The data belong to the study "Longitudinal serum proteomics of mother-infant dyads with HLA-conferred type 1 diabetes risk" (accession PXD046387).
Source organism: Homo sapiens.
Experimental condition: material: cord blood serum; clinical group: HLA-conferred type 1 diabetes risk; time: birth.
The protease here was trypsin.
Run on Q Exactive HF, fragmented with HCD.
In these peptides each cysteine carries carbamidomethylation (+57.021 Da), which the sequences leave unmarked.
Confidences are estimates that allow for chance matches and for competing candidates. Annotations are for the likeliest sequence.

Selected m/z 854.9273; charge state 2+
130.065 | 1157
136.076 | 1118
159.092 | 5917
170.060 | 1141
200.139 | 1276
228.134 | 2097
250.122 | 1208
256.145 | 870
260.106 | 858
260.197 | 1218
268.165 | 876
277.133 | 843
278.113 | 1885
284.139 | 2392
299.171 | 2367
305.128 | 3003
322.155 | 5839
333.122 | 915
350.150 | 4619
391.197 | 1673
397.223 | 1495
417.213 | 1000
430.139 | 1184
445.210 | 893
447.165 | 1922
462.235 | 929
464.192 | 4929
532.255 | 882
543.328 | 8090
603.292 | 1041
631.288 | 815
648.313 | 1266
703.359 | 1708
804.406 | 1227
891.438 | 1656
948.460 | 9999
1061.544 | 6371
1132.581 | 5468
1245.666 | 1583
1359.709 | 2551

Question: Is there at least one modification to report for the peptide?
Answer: No modification to report.

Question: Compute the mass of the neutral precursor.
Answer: Taking the proton mass 1.00728 off the m/z and then multiplying by 2 gives 1707.840 Da.

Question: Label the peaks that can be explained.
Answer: 136.076 [imm(Y)], 159.092 [imm(W)], 200.139 [NL-CO internal], 228.134 [NL internal], 256.145 [PW-CO internal], 260.197 [y2], 278.113 [YN internal], 284.139 [PW internal], 299.171 [NLA internal], 322.155 [a2], 350.150 [b2], 391.197 [YNL internal], 397.223 [PWL internal], 447.165 [b3-NH3], 462.235 [YNLA internal], 464.192 [b3], 543.328 [y4], 631.288 [b5-NH3], 648.313 [b5], 703.359 [y5], 804.406 [y6], 891.438 [y7], 948.460 [y8], 1061.544 [y9], 1132.581 [y10], 1245.666 [y11], 1359.709 [y12]

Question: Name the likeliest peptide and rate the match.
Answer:
1) WYNLAIGSTCPWLK	0.99

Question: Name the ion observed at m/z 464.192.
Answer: m/z: 464.192 | Ion: b3 | Description: the first 3 residues (WYN), charge 1+

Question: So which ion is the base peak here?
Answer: Identity of m/z 948.460: y8 - the last 8 residues (GSTCPWLK), charge 1+.

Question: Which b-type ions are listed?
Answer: b2, b3 and b5.

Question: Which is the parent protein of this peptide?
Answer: Protein AMBP (AMBP, P02760), residues 44 to 57.